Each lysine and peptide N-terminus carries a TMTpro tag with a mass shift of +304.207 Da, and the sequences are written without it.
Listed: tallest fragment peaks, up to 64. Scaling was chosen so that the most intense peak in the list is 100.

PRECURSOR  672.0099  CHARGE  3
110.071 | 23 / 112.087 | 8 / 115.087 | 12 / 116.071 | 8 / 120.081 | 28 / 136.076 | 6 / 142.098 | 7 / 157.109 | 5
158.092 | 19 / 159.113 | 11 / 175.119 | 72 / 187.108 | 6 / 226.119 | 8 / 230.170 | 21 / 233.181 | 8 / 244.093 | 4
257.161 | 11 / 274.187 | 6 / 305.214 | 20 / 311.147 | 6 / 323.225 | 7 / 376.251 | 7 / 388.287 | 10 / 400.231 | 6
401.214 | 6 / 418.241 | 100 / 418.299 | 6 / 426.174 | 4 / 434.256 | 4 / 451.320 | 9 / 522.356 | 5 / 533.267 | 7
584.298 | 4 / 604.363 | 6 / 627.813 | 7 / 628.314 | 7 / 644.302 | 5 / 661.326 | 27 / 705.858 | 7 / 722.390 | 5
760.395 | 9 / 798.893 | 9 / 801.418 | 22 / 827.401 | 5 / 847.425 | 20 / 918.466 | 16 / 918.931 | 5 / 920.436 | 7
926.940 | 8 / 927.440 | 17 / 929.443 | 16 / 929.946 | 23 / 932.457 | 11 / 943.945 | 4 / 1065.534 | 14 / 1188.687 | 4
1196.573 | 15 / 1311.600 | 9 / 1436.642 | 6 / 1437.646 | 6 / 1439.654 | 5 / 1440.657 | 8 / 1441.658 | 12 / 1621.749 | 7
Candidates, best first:
* AGGGRDMFASVGADGSVR - 0.99
Molecular formula: C77[13C]7H137N25[15N]2O28S
Theoretical neutral mass: 2013.0023 Da
Mass error: +2.8 ppm
Bonds covered: 14 of 17
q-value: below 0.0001
Protein: DDB1- and CUL4-associated factor 7 (DCAF7, P61962)
Position in protein: 185-202
Precursor neutral mass: 2013.008 Da
Order not fixed by the main ion series: G2-R5
Fragment annotation: [(112.087, "imm(R-NH3)"), (120.081, "imm(F)"), (157.109, "y1-H2O"), (158.092, "y1-NH3"), (159.113, "internal SV-CO"), (175.119, "y1"), (187.108, "internal SV"), (244.093, "internal GAD"), (257.161, "y2-NH3"), (274.187, "y2"), (305.214, "cleaved tag"), (376.251, "b1"), (400.231, "y4-H2O"), (401.214, "y4-NH3"), (418.241, "y4"), (533.267, "y5"), (584.298, "b9^2+"), (627.813, "b10^2+"), (628.314, "b10^2+ M+1"), (644.302, "y7-NH3"), (661.326, "y7"), (705.858, "b12^2+"), (760.395, "y8"), (798.893, "b14^2+"), (801.418, "b6-NH3"), (827.401, "b15^2+"), (847.425, "y9"), (918.466, "y10"), (932.457, "b7-NH3"), (1065.534, "y11"), (1196.573, "y12"), (1311.600, "y13"), (1621.749, "y17-NH3")]

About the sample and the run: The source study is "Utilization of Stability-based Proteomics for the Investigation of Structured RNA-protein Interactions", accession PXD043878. The sample derives from Homo sapiens. Conditions of this sample: strain: LNCaP; material: nuclear lysate. Digestion was done with trypsin. Instrument used: Orbitrap Exploris 480. Fragmentation used: HCD.